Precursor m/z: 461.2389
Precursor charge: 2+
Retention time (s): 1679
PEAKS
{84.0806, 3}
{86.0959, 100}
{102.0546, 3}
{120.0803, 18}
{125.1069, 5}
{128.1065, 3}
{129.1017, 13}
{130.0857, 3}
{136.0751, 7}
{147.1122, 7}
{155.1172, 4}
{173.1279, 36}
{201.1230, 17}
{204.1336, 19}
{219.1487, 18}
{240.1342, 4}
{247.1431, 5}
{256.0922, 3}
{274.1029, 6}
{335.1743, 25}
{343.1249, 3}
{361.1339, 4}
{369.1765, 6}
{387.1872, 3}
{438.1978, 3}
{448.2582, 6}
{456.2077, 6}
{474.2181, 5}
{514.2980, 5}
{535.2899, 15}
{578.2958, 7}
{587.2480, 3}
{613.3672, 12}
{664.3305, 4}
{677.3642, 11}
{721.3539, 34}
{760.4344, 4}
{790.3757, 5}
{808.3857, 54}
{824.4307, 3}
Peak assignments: {"84.0806": "K-NH3 immonium", "86.0959": "L/I immonium", "102.0546": "E immonium", "129.1017": "y(1)-H2O", "130.0857": "y(1)-NH3", "147.1122": "y(1)", "173.1279": "a(2)", "201.1230": "b(2)", "204.1336": "y(2)", "240.1342": "b(3)-H2O", "256.0922": "internal SGE-H2O", "274.1029": "internal SGE", "335.1743": "y(3)", "361.1339": "internal SGES", "369.1765": "b(4)-H2O", "387.1872": "b(4)", "448.2582": "y(4)", "456.2077": "b(5)-H2O", "474.2181": "b(5)", "535.2899": "y(5)", "664.3305": "y(6)", "721.3539": "y(7)", "790.3757": "y(8)-H2O", "808.3857": "y(8)"}
Interpretation: LSGESLMGK
Probability correct: 0.99
Monoisotopic mass: 920.4637 Da
Precursor mass error: -0.5 ppm
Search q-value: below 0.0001
Species: Prevotella intermedia
Stretches of unproven order: none

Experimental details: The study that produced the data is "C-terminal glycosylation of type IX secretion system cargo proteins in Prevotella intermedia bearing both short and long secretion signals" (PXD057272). The sample material stems from Prevotella intermedia ATCC 25611 = DSM 20706. The sample: strain: ATCC 25611; medium: brain-heart infusion and tryptic soy broth with hemin, vitamin K and cysteine; time: 24 h growth. The protein sample was treated with trypsin for digestion. Data were collected on Orbitrap Fusion Lumos.